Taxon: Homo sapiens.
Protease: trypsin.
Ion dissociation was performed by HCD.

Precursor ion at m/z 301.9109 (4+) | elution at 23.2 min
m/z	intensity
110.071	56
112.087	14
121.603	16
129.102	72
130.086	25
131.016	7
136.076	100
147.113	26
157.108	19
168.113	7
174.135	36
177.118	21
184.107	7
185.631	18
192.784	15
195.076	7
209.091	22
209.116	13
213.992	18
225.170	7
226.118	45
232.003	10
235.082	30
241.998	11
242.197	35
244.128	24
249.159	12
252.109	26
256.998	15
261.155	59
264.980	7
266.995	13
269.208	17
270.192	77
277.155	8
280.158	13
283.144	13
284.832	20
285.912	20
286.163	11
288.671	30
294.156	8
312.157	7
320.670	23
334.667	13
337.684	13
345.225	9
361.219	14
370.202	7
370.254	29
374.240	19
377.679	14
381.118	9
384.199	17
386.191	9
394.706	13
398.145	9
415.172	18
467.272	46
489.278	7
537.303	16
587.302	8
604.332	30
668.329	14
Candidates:
  RLM[Oxidation]NHYINK	99%
Formula: C52H85N17O14S
Theoretical neutral mass: 1203.6183 Da
Precursor error: -3.1 ppm
Explained intensity: 53%
Cleavages seen: 7 of 8
Species: Homo sapiens
Neutral mass: 1203.614 Da
Stretches of unproven order: R1-L2
Ion assignments:
| m/z | ion |
|---|---|
| 147.113 | y1+ |
| 261.155 | y2+ |
| 374.240 | y3+ |
| 537.303 | y4+ |
| 337.684 | y5++ |
| 394.706 | y6++ |
| 270.192 | b2+ |
| 209.116 | b3++ |
| 668.329 | b5+ |
| 334.667 | b5++ |
| 129.102 | y1-H2O+ |
| 130.086 | y1-NH3+ |
| 244.128 | y2-NH3+ |
| 386.191 | y6-NH3++ |
| 467.272 | b4-CH4SO+ |
| 604.332 | b5-CH4SO+ |
| 242.197 | a2+ |
| 285.912 | p-CH4SO++++ |
| 415.172 | int. NHY |
| 110.071 | imm(H) |
| 112.087 | imm(R-NH3) |
| 136.076 | imm(Y) |
| 286.163 | p-CH4SO++++ 13C |